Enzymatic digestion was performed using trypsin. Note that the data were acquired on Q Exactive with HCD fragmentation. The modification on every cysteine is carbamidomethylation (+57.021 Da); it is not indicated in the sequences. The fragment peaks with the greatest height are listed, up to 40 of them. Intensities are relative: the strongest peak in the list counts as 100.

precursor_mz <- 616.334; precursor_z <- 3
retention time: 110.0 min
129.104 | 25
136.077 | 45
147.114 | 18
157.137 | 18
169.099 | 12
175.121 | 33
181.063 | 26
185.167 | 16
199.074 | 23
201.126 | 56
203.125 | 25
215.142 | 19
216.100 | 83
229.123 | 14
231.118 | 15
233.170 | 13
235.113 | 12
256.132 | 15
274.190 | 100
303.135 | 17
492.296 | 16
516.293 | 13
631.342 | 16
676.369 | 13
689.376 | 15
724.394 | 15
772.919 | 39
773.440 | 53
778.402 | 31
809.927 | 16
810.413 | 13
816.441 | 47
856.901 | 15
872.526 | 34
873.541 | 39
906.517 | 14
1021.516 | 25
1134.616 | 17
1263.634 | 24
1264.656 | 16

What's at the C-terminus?
The residue is arginine (R).

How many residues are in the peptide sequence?
It has 16 residues.

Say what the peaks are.
y1 +R (175.121), y2 +V (274.190), y5 +LED (631.342), y6 +F (778.402), y7 +K (906.517), y8 +D (1021.516), y9 +L (1134.616), y10 +E (1263.634), y12(2+) +AL (724.394), y13(2+) +P (772.919), y14(2+) +S (816.441), b2 +SQ (216.100), b3 +S (303.135), b2-NH3 (199.074), int PA (169.099), int SPA (256.132)

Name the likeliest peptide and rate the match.
SQSPALELDKFLEDVR, secure, 99%

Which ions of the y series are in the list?
y1, y2, y5, y6, y7, y8, y9, y10, y12, y13 and y14.

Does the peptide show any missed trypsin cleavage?
The number of missed sites is 1: after K10.